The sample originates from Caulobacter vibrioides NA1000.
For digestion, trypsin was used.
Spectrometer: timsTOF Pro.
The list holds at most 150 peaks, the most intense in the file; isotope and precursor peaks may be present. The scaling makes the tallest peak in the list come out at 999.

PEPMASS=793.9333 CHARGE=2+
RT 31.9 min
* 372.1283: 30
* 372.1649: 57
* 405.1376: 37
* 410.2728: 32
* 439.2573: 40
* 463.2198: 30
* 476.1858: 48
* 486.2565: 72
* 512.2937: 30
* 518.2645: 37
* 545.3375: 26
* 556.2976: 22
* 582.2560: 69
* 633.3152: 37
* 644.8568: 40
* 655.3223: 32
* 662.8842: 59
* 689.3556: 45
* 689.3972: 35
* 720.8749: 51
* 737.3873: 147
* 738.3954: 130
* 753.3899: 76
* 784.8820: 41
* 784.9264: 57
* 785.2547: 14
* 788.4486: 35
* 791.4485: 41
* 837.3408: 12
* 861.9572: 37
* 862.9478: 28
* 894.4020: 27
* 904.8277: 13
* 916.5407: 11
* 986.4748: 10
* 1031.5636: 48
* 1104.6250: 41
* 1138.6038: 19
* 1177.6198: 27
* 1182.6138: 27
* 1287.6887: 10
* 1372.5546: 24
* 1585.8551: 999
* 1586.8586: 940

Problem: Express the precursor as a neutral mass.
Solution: Evaluating 2 × (m/z − 1.00728) gives 1585.852 Da.

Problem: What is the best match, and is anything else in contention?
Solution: IWGQADKVGSLEVGK
Certainty: almost certain

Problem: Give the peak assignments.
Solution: y5 545.3375, y8 788.4486, y9 916.5407, y10 1031.5636, y13 1287.6887, y14^2+ 737.3873, b14^2+ 720.8749, b11-17 1138.6038, prec-18^2+ 784.9264, prec 1586.8586